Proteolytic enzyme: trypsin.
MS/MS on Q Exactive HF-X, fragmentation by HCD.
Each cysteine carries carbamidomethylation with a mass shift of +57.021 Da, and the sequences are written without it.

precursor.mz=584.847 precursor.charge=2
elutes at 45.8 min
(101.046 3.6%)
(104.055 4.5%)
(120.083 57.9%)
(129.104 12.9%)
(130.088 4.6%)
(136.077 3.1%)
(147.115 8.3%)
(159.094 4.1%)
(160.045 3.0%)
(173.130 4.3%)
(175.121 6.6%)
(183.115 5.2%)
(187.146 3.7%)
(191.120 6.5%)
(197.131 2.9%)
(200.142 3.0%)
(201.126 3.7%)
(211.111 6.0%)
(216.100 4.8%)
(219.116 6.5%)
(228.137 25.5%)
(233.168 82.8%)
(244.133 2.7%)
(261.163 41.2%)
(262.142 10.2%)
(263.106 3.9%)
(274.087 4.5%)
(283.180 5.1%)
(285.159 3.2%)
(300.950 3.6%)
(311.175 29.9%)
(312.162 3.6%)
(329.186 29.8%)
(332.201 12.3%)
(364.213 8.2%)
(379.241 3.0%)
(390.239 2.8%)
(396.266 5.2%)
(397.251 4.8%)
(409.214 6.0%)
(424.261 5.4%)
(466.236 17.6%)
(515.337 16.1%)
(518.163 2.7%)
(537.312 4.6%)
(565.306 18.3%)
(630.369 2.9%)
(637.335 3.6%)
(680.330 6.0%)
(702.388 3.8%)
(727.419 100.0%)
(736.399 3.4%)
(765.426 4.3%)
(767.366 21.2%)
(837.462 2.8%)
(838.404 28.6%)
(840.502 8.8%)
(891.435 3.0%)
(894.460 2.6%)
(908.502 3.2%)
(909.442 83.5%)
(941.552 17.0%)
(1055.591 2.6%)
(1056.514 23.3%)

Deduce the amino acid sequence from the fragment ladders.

In neutral form, the 2+ precursor at m/z 584.847 has a mass of 1167.679 Da.

y series (read from the C-terminus; start 19.018, water plus a proton):
y1 175.121: +156.103 = R
y? 515.337: +340.216 = an unassigned stretch
y? 630.369: +115.032 = D
y? 727.419: +97.050 = P
y? 840.502: +113.083 = L/I
y? 941.552: +101.050 = T
y? 1055.591: +114.039 = N
The gap from the last y ion to the whole peptide (MH+) is 113.10, which corresponds to L/I

b series (read from the N-terminus; start 1.007, a proton):
b2 228.137: +227.130 = a gap consistent with A + R, or L/I + N, or Q + V
b3 329.186: +101.049 = T

Putting the steps together: LNTLPD{340.216}R. This is not a full sequence. I and L are not distinguished.

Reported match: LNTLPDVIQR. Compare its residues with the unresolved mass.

340.216 = VIQ (calculated 340.211)
Whole peptide: calculated 1167.661 Da, measured 1167.679.

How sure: confident
Peak labels: 727.419 = y6+; 311.175 = b3-H2O+; 329.186 = b3+; 228.137 = b2+; 941.552 = y8+; 515.337 = y4+; 840.502 = y7+; 364.213 = y6++; 175.121 = y1+; 211.111 = b2-NH3+; 424.261 = b4-H2O+; 312.162 = b3-NH3+; 736.399 = b7-NH3+; 200.142 = a2+; 630.369 = y5+; 1055.591 = y9+
Probably co-isolated: IFAASDVGFDK, 2+, precursor 585.30. Ions: 147.115 = y1+; 261.163 = b2+; 262.142 = y2+; 332.201 = b3+; 409.214 = y3+; 466.236 = y4+; 565.306 = y5+; 680.330 = y6+; 767.366 = y7+; 838.404 = y8+; 909.442 = y9+; 1056.514 = y10+